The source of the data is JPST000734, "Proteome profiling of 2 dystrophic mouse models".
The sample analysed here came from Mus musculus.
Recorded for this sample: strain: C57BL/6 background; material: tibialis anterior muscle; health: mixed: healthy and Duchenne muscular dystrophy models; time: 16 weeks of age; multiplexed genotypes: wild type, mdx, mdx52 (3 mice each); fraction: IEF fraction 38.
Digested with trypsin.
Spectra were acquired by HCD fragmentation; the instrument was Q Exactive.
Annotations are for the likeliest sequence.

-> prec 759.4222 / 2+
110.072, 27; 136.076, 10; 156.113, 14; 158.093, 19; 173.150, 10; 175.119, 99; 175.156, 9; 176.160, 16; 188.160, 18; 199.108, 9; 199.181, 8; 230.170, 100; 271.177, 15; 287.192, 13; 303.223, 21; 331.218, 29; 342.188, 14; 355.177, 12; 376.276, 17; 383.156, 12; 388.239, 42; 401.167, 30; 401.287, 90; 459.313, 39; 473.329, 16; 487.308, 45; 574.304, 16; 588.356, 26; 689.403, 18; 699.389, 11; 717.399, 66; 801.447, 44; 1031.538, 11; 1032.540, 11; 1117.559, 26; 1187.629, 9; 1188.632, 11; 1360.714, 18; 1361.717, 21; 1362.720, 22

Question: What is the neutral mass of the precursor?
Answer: The calculation (m/z − 1.00728) × 2 returns 1516.830 Da.

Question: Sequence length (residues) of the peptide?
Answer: 12 amino acid residues.

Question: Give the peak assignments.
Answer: y1+ +R (175.119), y3+ +IL (401.287), y7+ (801.447), y9+ +TE (1031.538), y11+ +GV (1187.629), b1+ +[+229.1629]-T (331.218), b2+ +G (388.239), b3+ +V (487.308), b4+ +T (588.356), b5+ +E (717.399), b9+ (1117.559), y1-NH3+ (158.093), y2-NH3+ (271.177), b5-H2O+ (699.389), a1+ (303.223), a3+ (459.313), a5+ (689.403), internal PT (199.108), internal PTSD (401.167), tag ion (230.170), y9+ isotope (1032.540), y11+ isotope (1188.632)

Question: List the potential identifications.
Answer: {"[+229.1629]-TGVTEPTSDILR": "99%"}

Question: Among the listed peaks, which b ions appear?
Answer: b1, b2, b3, b4, b5 and b9.

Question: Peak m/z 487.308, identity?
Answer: The peak at m/z 487.308 belongs to b3+, i.e. the first 3 residues (TGV), charge 1+.